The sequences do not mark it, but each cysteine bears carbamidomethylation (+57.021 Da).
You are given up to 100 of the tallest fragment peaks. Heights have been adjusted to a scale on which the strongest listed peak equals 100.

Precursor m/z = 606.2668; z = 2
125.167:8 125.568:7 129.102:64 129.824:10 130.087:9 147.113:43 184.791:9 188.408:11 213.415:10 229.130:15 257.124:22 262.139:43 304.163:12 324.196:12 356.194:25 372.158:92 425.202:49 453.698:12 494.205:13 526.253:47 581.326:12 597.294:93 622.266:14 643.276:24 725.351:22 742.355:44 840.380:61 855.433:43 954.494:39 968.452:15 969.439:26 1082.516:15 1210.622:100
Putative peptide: [Gln->pyro-Glu]-QLM[Oxidation]DQATYDK
Conf.: 99%
Could also be: -
Elemental formula: C51H78N12O20S
Calculated monoisotopic mass: 1210.5176 Da
Error: +1.2 ppm
Intensity explained: 53%
Bond coverage: 8 of 9
Observed mass: 1210.519 Da
Residues the ladder does not order: Q1-L2
Peak annotations: y5 597.294 | b3 372.158 | y1-H2O 129.102 | y7 840.380 | y3 425.202 | y4 526.253 | y2 262.139 | y1 147.113 | y6 725.351 | y8^2 494.205 | y1-NH3 130.087

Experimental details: The study covers Spodoptera frugiperda and Trichoplusia ni. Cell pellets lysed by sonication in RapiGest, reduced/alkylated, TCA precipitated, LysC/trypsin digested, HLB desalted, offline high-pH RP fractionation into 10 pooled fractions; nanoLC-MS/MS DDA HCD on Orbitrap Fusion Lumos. The protein sample was treated with trypsin for digestion. Fragment m/z values are singly charged equivalents where a charge could be assigned, and as recorded otherwise.